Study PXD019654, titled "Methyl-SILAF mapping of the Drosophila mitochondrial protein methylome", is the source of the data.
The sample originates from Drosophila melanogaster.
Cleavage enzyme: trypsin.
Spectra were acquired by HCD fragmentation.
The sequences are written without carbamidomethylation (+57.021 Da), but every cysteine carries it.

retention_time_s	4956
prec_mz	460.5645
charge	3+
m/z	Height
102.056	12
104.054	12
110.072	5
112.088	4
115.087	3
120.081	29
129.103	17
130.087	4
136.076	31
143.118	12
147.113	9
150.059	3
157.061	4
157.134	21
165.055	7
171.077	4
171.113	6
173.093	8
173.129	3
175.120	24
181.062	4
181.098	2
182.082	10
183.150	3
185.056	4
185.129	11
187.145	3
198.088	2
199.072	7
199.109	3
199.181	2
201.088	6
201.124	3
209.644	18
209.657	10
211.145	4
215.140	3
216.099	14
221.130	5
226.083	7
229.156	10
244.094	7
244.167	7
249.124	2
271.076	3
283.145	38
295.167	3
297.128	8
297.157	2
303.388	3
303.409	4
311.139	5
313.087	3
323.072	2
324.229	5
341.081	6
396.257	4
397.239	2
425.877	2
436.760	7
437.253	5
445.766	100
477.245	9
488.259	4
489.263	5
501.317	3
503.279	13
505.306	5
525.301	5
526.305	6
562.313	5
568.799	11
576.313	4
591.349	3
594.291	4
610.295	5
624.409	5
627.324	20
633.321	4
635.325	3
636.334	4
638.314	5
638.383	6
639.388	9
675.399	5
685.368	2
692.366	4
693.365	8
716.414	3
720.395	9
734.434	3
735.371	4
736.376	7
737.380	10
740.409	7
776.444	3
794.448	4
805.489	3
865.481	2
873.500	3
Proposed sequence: NEMDPTLTFRR (confident)
Chemical formula: C58H94N18O19S
Theoretical neutral mass: 1378.6663 Da
Precursor error: +3.9 ppm
Share of listed intensity explained: 34%
Residues whose order the peaks leave open: T6-R10
What each peak is: 175.120 is y1; 397.239 is y6^2; 445.766 is y7^2; 503.279 is y8^2; 568.799 is y9^2; 633.321 is y10^2; 244.094 is b2; 562.313 is y4-17; 675.399 is y5-17; 776.444 is y6-17; 873.500 is y7-17; 436.760 is y7-18^2; 437.253 is y7-17^2; 226.083 is b2-18; 216.099 is a2; 716.414 is internal PTLTFR; 102.056 is imm. E; 104.054 is imm. M; 112.088 is imm. R-17; 120.081 is imm. F